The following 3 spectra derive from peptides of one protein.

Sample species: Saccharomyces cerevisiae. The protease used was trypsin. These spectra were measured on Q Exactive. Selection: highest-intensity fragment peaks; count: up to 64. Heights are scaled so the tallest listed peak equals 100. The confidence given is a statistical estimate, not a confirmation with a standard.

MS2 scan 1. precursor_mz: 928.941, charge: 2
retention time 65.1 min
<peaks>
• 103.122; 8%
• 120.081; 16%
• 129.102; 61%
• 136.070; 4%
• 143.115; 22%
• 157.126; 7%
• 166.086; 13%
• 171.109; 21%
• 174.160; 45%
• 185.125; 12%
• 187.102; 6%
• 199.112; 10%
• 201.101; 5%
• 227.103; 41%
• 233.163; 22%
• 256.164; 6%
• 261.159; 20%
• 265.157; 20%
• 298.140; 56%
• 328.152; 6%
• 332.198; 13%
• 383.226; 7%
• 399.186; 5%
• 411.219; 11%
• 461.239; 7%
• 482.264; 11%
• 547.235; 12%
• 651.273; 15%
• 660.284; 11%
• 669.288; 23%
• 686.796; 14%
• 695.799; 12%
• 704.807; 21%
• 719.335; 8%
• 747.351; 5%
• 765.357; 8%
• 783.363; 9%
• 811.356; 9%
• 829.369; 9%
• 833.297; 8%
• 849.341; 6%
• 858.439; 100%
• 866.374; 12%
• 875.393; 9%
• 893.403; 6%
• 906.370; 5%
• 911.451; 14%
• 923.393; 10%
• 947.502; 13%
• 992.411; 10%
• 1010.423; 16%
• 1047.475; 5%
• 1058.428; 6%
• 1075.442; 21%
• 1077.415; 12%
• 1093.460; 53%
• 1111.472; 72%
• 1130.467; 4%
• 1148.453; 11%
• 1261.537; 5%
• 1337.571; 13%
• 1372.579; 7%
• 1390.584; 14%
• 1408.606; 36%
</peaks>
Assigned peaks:
| m/z | ion |
|---|---|
| 1111.472 | b11 |
| 298.140 | int. PEA |
| 1093.460 | b11-H2O |
| 1408.606 | b14 |
| 233.163 | a2 |
| 265.157 | y2 |
| 261.159 | b2 |
| 120.081 | F immonium |
| 1010.423 | b10 |
| 1390.584 | b14-H2O |
| 1337.571 | b13 |
| 332.198 | b3 |
| 166.086 | y1 |
| 866.374 | b8 |
| 482.264 | int. PEAIA |
| 992.411 | b10-H2O |
| 923.393 | b9 |
| 719.335 | b7 |
| 461.239 | b4 |
| 849.341 | b8-NH3 |
| 256.164 | int. AIA |
| 328.152 | int. TPE |
| 1047.475 | b11-CH4SO |
| 906.370 | b9-NH3 |
| 399.186 | int. TPEA |
Peptide call: FIAEGSNM[Oxidation]GSTPEAIAVF
Confidence: firm, 99%

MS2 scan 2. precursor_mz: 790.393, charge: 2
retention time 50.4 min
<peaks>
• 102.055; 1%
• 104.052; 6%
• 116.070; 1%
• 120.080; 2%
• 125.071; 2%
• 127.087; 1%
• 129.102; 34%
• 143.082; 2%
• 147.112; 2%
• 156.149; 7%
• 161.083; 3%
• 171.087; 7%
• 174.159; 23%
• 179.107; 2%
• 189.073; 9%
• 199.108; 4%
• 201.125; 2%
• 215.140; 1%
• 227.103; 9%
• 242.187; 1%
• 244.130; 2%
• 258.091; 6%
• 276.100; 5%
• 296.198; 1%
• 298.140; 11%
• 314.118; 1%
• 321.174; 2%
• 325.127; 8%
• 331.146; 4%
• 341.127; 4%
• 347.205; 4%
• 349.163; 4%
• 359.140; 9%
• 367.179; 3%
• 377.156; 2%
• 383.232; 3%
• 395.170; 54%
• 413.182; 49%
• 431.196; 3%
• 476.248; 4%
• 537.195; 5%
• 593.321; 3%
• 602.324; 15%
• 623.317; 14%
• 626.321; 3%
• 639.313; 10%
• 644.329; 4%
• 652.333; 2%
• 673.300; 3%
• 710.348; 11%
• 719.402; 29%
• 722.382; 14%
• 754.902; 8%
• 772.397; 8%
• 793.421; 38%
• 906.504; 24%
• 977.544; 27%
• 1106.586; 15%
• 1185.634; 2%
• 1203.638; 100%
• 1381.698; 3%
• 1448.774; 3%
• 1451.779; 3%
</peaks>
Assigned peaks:
| m/z | ion |
|---|---|
| 1203.638 | y11 |
| 793.421 | y7 |
| 977.544 | y9 |
| 906.504 | y8 |
| 1106.586 | y10 |
| 602.324 | y11++ |
| 623.317 | y5 |
| 722.382 | y6 |
| 298.140 | int. PEA |
| 359.140 | b4-H2O |
| 227.103 | int. PE |
| 258.091 | b3-H2O |
| 104.052 | M immonium |
| 276.100 | b3 |
| 476.248 | y4 |
| 199.108 | int. TP |
| 347.205 | y3 |
| 644.329 | y12-NH3++ |
| 593.321 | y11-H2O++ |
| 1185.634 | y11-H2O |
| 377.156 | b4 |
| 120.080 | F immonium |
| 102.055 | E immonium |
Peptide call: MGSTPEAIAVFETAR
Confidence: firm, 99%

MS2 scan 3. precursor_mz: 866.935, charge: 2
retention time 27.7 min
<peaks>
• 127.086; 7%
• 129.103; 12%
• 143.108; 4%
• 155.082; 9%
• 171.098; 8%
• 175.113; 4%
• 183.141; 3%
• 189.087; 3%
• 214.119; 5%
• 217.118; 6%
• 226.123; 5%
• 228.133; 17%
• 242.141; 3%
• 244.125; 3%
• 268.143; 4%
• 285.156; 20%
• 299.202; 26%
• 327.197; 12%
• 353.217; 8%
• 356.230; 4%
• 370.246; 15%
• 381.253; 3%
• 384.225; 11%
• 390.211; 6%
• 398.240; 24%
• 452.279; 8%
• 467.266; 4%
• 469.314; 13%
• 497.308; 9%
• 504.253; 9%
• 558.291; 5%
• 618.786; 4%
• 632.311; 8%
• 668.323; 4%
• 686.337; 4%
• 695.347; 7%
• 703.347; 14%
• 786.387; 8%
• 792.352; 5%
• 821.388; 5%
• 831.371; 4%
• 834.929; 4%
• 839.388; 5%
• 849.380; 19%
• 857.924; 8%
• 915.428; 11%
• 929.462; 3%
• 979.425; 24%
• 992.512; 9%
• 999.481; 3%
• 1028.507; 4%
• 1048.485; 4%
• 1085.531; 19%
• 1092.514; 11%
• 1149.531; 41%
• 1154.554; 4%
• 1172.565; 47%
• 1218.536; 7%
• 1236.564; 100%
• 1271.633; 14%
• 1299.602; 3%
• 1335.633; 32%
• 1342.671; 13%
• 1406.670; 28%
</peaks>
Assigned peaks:
| m/z | ion |
|---|---|
| 1236.564 | y11 |
| 1172.565 | y11-CH4SO |
| 1149.531 | y10 |
| 1335.633 | y12 |
| 1406.670 | y13 |
| 979.425 | y8 |
| 398.240 | b5 |
| 285.156 | int. GGVA |
| 1085.531 | y10-CH4SO |
| 228.133 | b3 |
| 370.246 | a5 |
| 1271.633 | y12-CH4SO |
| 703.347 | y6 |
| 1342.671 | y13-CH4SO |
| 469.314 | a6 |
| 1092.514 | y9 |
| 915.428 | y8-CH4SO |
| 497.308 | b6 |
| 504.253 | y4 |
| 857.924 | parent-H2O++ |
| 632.311 | y5 |
| 786.387 | y7-CH4SO |
| 390.211 | y3 |
| 214.119 | int. GGV |
| 668.323 | y12++ |
| 618.786 | y11++ |
| 1028.507 | y9-CH4SO |
Peptide call: LGGVAVSGLEM[Oxidation]AQNSQR
Confidence: firm, 99%

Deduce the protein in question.
NADP-specific glutamate dehydrogenase 1 (GDH1, P07262).

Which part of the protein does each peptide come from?
FIAEGSNMGSTPEAIAVF (334-351), MGSTPEAIAVFETAR (341-355), LGGVAVSGLEMAQNSQR (375-391).

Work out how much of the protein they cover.
39 of 454 residues; coverage 9%.